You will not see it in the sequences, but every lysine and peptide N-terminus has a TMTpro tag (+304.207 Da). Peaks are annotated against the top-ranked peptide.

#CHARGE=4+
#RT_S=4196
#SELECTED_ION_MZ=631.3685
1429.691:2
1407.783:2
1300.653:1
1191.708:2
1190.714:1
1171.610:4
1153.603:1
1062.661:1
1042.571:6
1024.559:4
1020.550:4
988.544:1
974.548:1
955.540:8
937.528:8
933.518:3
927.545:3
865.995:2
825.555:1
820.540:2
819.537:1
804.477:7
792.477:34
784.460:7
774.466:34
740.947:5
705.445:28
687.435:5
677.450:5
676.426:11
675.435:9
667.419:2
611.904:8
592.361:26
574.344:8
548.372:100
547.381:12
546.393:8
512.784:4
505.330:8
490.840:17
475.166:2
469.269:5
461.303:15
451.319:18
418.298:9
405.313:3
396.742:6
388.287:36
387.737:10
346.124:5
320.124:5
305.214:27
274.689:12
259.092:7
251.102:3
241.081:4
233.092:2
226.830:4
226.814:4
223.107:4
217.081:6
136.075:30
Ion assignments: y1 at 451.319 | y2 at 548.372 | y2++ at 274.689 | y3++ at 490.840 | y4++ at 547.381 | y5++ at 611.904 | y6++ at 676.426 | y7++ at 740.947 | y8++ at 784.460 | y9++ at 865.995 | b1 at 418.298 | b2 at 505.330 | b3 at 592.361 | b4 at 705.445 | b5 at 792.477 | b6 at 955.540 | b7 at 1042.571 | b8 at 1171.610 | b9 at 1300.653 | b10 at 1429.691 | y6-H2O++ at 667.419 | b4-H2O at 687.435 | b5-H2O at 774.466 | b6-H2O at 937.528 | b7-H2O at 1024.559 | b8-H2O at 1153.603 | a4 at 677.450 | a6 at 927.545 | internal-SE at 217.081 | internal-SY-CO at 223.107 | internal-SY-H2O at 233.092 | internal-EE-H2O at 241.081 | internal-SY at 251.102 | internal-EE at 259.092 | internal-SEE at 346.124 | internal-SEEE at 475.166 | internal-LK at 546.393 | internal-ELK at 675.435 | internal-EELK at 804.477 | immonium Y at 136.075 | tag ion at 305.214
Interpretation: LSSLSYSEEELKPK
Probability correct: 0.99
Lower-ranked matches: none
Mods: only the fixed ones | Error: -0.5 ppm | Explained intensity: 80% | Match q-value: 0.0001

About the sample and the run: In terms of species, the sample is from Bdellovibrio bacteriovorus HD100. The sample: strain: HD100 and K-12 MG1655; material: cell pellet; genotype: wild type; medium: Ca/HEPES buffer. The enzyme used for digestion was trypsin. The experiment used Orbitrap Fusion Lumos as its mass spectrometer.